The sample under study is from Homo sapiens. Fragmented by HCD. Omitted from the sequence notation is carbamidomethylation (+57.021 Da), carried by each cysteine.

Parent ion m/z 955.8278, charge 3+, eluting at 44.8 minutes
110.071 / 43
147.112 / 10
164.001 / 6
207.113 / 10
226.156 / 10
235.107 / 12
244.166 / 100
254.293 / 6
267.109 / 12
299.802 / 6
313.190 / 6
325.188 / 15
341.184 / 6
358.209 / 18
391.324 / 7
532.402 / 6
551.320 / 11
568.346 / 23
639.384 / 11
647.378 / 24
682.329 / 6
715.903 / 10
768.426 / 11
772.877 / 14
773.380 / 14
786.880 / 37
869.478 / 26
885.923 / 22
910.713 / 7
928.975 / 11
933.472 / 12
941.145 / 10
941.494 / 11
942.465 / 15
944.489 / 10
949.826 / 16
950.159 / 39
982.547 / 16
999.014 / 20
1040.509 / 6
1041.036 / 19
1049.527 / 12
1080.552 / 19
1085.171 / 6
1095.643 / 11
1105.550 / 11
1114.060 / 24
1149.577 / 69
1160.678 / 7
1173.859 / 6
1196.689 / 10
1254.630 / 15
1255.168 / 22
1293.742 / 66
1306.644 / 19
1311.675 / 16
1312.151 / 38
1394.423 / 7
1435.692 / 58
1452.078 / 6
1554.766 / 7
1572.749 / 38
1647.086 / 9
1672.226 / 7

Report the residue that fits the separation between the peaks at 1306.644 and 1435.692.
Taking the difference yields 129.048, in agreement with glutamate (E), residue mass 129.043.

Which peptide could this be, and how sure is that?
SFYNELRVAPEEHPTLLTEAPLNPK 0.99

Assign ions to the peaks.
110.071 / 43 Imm-H
147.112 / 10 y1
164.001 / 6 unassigned
207.113 / 10 a2
226.156 / 10 y2-H2O
235.107 / 12 b2
244.166 / 100 y2
254.293 / 6 unassigned
267.109 / 12 int. EH
299.802 / 6 unassigned
313.190 / 6 unassigned
325.188 / 15 int. PLN
341.184 / 6 y3-NH3
358.209 / 18 y3
391.324 / 7 unassigned
532.402 / 6 unassigned
551.320 / 11 y5-NH3
568.346 / 23 y5
639.384 / 11 y6
647.378 / 24 y12²⁺
682.329 / 6 unassigned
715.903 / 10 y13²⁺
768.426 / 11 y7
772.877 / 14 unassigned
773.380 / 14 unassigned
786.880 / 37 b13²⁺
869.478 / 26 y8
885.923 / 22 b15²⁺
910.713 / 7 unassigned
928.975 / 11 y17²⁺
933.472 / 12 b16-H2O²⁺
941.145 / 10 unassigned
941.494 / 11 unassigned
942.465 / 15 b16²⁺
944.489 / 10 unassigned
949.826 / 16 parent-H2O³⁺
950.159 / 39 parent-NH3³⁺
982.547 / 16 y9
999.014 / 20 b17²⁺
1040.509 / 6 b18-H2O²⁺
1041.036 / 19 b18-NH3²⁺
1049.527 / 12 b18²⁺
1080.552 / 19 b9
1085.171 / 6 unassigned
1095.643 / 11 y10
1105.550 / 11 b19-NH3²⁺
1114.060 / 24 b19²⁺
1149.577 / 69 b20²⁺
1160.678 / 7 unassigned
1173.859 / 6 unassigned
1196.689 / 10 y11
1254.630 / 15 b22²⁺
1255.168 / 22 unassigned
1293.742 / 66 y12
1306.644 / 19 b11
1311.675 / 16 b23²⁺
1312.151 / 38 unassigned
1394.423 / 7 unassigned
1435.692 / 58 b12
1452.078 / 6 unassigned
1554.766 / 7 unassigned
1572.749 / 38 b13
1647.086 / 9 unassigned
1672.226 / 7 unassigned

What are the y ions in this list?
y1, y2, y3, y5, y6, y7, y8, y9, y10, y11, y12, y13 and y17.

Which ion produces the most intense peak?
The ion y2 gives the peak at m/z 244.166; it corresponds to the last 2 residues (PK), charge 1+.

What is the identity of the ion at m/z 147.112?
The m/z 147.112 peak is y1, meaning the last residue (K), charge 1+.